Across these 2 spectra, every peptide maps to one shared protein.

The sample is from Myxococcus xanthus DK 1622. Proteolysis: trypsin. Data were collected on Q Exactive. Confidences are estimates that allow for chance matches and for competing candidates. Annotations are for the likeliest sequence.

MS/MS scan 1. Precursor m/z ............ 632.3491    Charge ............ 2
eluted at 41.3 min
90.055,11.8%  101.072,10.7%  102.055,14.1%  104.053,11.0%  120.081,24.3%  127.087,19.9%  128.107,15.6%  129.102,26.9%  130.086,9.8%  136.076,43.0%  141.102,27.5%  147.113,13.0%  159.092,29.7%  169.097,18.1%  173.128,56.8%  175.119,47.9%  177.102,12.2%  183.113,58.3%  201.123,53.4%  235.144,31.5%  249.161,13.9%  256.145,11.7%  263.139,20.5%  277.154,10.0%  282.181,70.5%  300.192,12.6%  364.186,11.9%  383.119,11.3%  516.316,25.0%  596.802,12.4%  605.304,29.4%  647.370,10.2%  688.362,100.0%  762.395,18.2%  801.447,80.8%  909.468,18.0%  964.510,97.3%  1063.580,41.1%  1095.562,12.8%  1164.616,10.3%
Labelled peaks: 175.119 = y1 +R, 516.316 = y4 +EVI, 688.362 = y6 +GD, 801.447 = y7 +L, 964.510 = y8 +Y, 1063.580 = y9 +V, 1164.616 = y10 +T, 201.123 = b2 +VT, 300.192 = b3 +V, 183.113 = b2-H2O, 282.181 = b3-H2O, 173.128 = a2, 235.144 = internal VY-CO, 249.161 = internal YL-CO, 263.139 = internal VY, 277.154 = internal YL, 364.186 = internal TVY, 102.055 = Imm-E, 136.076 = Imm-Y
Proposed peptide: VTVYLGDEVIR (0.99)

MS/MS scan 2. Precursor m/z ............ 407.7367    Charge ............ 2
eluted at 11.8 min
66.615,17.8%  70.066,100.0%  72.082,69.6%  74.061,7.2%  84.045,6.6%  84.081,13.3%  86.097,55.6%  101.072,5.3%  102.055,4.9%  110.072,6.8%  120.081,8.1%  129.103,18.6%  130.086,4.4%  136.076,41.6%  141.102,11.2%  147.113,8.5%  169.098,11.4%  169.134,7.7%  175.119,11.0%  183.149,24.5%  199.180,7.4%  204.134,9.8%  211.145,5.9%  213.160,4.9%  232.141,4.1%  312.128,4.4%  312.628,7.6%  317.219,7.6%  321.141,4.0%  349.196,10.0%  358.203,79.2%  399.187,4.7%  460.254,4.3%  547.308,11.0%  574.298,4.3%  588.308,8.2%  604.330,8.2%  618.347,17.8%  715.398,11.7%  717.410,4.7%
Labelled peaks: 147.113 = y1 +K, 204.134 = y2 +G, 317.219 = y3 +L, 547.308 = y5 +TE, 618.347 = y6 +A, 715.398 = y7 +P, 358.203 = y7 2+, 129.103 = y1-H2O, 130.086 = y1-NH3, 349.196 = y7-H2O 2+, 169.134 = a2, 141.102 = internal PA-CO, 169.098 = internal PA, 399.187 = internal PATE, 70.066 = Imm-P, 72.082 = Imm-V, 74.061 = Imm-T, 84.045 = Imm-E-H2O, 84.081 = Imm-K-NH3, 86.097 = Imm-L/I, 102.055 = Imm-E
Proposed peptide: VPATELGK (0.99)

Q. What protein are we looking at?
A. Fibronectin type III domain protein (MXAN_4796, Q1D315).

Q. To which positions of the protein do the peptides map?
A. VPATELGK (165-172), VTVYLGDEVIR (242-252).

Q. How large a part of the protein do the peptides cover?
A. Coverage: 19 of 391 residues, 5%.